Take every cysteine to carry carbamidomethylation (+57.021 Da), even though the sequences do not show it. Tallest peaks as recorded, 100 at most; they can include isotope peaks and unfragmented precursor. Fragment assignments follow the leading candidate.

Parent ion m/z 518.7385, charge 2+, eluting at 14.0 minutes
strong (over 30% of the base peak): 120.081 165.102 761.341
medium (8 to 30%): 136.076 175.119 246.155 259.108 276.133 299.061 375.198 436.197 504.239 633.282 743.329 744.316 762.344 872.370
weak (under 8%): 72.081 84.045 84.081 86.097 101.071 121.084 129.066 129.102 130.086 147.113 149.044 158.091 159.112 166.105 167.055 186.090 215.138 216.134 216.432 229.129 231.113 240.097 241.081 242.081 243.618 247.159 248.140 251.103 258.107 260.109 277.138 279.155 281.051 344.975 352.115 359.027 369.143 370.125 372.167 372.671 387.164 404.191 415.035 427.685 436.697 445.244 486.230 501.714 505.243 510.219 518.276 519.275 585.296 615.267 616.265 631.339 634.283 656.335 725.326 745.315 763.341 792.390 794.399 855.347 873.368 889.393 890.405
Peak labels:
  84.045 imm E-H2O
  101.071 imm Q
  120.081 imm F
  121.084 imm F iso1
  158.091 y1-NH3
  175.119 y1
  229.129 y2-NH3
  240.097 QE-H2O internal
  243.618 y4-H2O++
  246.155 y2
  247.159 y2 iso1
  248.140 a2
  258.107 QE internal
  259.108 b2-NH3
  260.109 b2-NH3 iso1
  276.133 b2
  277.138 b2 iso1
  372.167 y6-H2O++
  372.671 y6-H2O++ iso1
  375.198 y3
  387.164 b3-NH3
  404.191 b3
  436.197 y7-H2O++
  436.697 y7-H2O++ iso1
  486.230 y4-H2O
  504.239 y4
  505.243 y4 iso1
  510.219 p-NH3++
  615.267 y5-H2O
  616.265 y5-H2O iso1
  633.282 y5
  634.283 y5 iso1
  743.329 y6-H2O
  744.316 y6-NH3
  745.315 y6-NH3 iso1
  761.341 y6
  762.344 y6 iso1
  763.341 y6 iso2
  872.370 y7-NH3
  873.368 y7-NH3 iso1
  889.393 y7
Match: FQQEEEAR (99%)
Modified residues: none; Formula: C43H65N13O17; Calculated mass: 1035.4621 Da; Intensity explained: 71%; Precursor neutral mass: 1035.462 Da

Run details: Taxonomy: Nasonia vitripennis. Protein cleavage by trypsin. Run on Q Exactive HF.